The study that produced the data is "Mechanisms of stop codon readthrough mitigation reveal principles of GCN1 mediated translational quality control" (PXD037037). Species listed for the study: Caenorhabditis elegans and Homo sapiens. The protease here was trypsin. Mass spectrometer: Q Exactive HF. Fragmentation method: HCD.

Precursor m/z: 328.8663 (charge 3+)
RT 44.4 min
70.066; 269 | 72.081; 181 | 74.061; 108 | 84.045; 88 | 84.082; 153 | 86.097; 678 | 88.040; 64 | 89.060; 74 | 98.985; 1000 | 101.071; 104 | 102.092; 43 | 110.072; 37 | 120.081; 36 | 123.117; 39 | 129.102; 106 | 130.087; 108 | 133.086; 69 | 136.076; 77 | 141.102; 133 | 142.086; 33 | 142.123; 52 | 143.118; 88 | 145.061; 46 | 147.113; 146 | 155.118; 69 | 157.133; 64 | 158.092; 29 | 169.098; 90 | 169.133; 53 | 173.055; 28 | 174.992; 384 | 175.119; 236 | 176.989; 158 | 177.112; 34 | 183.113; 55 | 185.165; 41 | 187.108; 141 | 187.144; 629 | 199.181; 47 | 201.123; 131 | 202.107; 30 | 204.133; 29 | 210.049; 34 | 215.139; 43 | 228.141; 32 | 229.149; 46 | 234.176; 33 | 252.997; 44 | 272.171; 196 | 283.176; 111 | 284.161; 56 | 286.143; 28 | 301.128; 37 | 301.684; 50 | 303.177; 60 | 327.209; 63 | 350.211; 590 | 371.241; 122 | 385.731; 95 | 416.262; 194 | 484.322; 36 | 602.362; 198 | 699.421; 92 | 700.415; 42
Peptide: TIAPK[Carboxymethyl]IQR (moderate, 75%)
Precursor neutral mass: 983.577 Da
Assigned peaks:
70.066; 269 (P immonium) | 72.081; 181 (unassigned) | 74.061; 108 (a1) | 84.045; 88 (Q-NH3 immonium) | 84.082; 153 (unassigned) | 86.097; 678 (L/I immonium) | 88.040; 64 (unassigned) | 89.060; 74 (unassigned) | 98.985; 1000 (unassigned) | 101.071; 104 (Q immonium) | 102.092; 43 (unassigned) | 110.072; 37 (unassigned) | 120.081; 36 (unassigned) | 123.117; 39 (unassigned) | 129.102; 106 (unassigned) | 130.087; 108 (unassigned) | 133.086; 69 (unassigned) | 136.076; 77 (unassigned) | 141.102; 133 (unassigned) | 142.086; 33 (unassigned) | 142.123; 52 (unassigned) | 143.118; 88 (unassigned) | 145.061; 46 (unassigned) | 147.113; 146 (unassigned) | 155.118; 69 (unassigned) | 157.133; 64 (unassigned) | 158.092; 29 (y1-NH3) | 169.098; 90 (unassigned) | 169.133; 53 (unassigned) | 173.055; 28 (unassigned) | 174.992; 384 (unassigned) | 175.119; 236 (y1) | 176.989; 158 (unassigned) | 177.112; 34 (unassigned) | 183.113; 55 (unassigned) | 185.165; 41 (unassigned) | 187.108; 141 (unassigned) | 187.144; 629 (a2) | 199.181; 47 (unassigned) | 201.123; 131 (unassigned) | 202.107; 30 (unassigned) | 204.133; 29 (unassigned) | 210.049; 34 (unassigned) | 215.139; 43 (b2) | 228.141; 32 (unassigned) | 229.149; 46 (unassigned) | 234.176; 33 (unassigned) | 252.997; 44 (unassigned) | 272.171; 196 (unassigned) | 283.176; 111 (unassigned) | 284.161; 56 (unassigned) | 286.143; 28 (unassigned) | 301.128; 37 (unassigned) | 301.684; 50 (y4++) | 303.177; 60 (y2) | 327.209; 63 (unassigned) | 350.211; 590 (y5++) | 371.241; 122 (unassigned) | 385.731; 95 (y6++) | 416.262; 194 (y3) | 484.322; 36 (unassigned) | 602.362; 198 (y4) | 699.421; 92 (y5) | 700.415; 42 (unassigned)